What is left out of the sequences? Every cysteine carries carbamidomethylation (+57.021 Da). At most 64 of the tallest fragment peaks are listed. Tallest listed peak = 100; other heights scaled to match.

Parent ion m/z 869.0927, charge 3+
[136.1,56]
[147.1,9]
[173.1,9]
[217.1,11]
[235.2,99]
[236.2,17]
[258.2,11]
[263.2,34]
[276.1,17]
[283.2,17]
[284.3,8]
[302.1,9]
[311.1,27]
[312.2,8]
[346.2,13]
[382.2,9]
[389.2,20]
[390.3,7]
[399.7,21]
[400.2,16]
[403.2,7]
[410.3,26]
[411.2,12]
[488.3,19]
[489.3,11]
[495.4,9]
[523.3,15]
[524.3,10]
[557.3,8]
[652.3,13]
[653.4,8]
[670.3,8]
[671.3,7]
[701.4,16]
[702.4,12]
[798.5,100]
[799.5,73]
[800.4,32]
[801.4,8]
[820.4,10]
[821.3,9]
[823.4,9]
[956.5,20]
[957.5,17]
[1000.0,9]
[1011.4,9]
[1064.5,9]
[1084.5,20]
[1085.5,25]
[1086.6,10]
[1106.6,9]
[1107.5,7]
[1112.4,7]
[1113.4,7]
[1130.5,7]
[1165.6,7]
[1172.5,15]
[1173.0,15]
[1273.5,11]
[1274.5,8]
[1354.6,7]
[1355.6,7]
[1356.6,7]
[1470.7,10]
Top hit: YVTDEGATLSVDTFGASAPGGVVLEK, carrying a sodium ion in place of a proton (+21.982 Da) at an undetermined site (low, 40%)
Peak annotations:
[136.1,56] "immonium Y"
[147.1,9] "y1"
[173.1,9] "unknown"
[217.1,11] "unknown"
[235.2,99] "a2"
[236.2,17] "unknown"
[258.2,11] "y2-H2O"
[263.2,34] "b2"
[276.1,17] "y2"
[283.2,17] "unknown"
[284.3,8] "unknown"
[302.1,9] "unknown"
[311.1,27] "unknown"
[312.2,8] "unknown"
[346.2,13] "b3-H2O"
[382.2,9] "unknown"
[389.2,20] "y3"
[390.3,7] "y3 isotope"
[399.7,21] "y8^2+"
[400.2,16] "unknown"
[403.2,7] "unknown"
[410.3,26] "unknown"
[411.2,12] "unknown"
[488.3,19] "y4"
[489.3,11] "unknown"
[495.4,9] "unknown"
[523.3,15] "unknown"
[524.3,10] "unknown"
[557.3,8] "unknown"
[652.3,13] "unknown"
[653.4,8] "unknown"
[670.3,8] "unknown"
[671.3,7] "unknown"
[701.4,16] "y7"
[702.4,12] "unknown"
[798.5,100] "y8"
[799.5,73] "unknown"
[800.4,32] "unknown"
[801.4,8] "unknown"
[820.4,10] "unknown"
[821.3,9] "unknown"
[823.4,9] "unknown"
[956.5,20] "y10"
[957.5,17] "unknown"
[1000.0,9] "y21^2+"
[1011.4,9] "unknown"
[1064.5,9] "y22^2+"
[1084.5,20] "y12"
[1085.5,25] "unknown"
[1086.6,10] "unknown"
[1106.6,9] "unknown"
[1107.5,7] "unknown"
[1112.4,7] "y23-H2O^2+"
[1113.4,7] "unknown"
[1130.5,7] "unknown"
[1165.6,7] "b24^2+"
[1172.5,15] "y24^2+"
[1173.0,15] "unknown"
[1273.5,11] "b12"
[1274.5,8] "b12 isotope"
[1354.6,7] "unknown"
[1355.6,7] "unknown"
[1356.6,7] "b13-H2O"
[1470.7,10] "unknown"

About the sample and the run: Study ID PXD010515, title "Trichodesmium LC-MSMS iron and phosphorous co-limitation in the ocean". Species of origin: Trichodesmium erythraeum IMS101. Sample conditions: strain: IMS101. Protease: trypsin. Acquisition instrument: Orbitrap Fusion. Fragments were measured at unit resolution, so match them within 0.5 m/z.